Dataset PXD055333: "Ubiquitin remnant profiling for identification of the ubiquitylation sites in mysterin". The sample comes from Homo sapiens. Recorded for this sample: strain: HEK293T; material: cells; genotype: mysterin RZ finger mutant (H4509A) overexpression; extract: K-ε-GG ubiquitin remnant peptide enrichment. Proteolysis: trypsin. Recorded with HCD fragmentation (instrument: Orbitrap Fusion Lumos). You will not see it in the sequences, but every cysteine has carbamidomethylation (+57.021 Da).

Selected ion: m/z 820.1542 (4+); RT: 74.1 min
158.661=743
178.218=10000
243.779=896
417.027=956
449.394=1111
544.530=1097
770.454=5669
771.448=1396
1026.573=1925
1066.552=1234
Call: EQEMQECTTQIQYLK[GG]QVQQPSVAQLR - possible
Annotation: 770.45 y_7 | 1026.57 y_9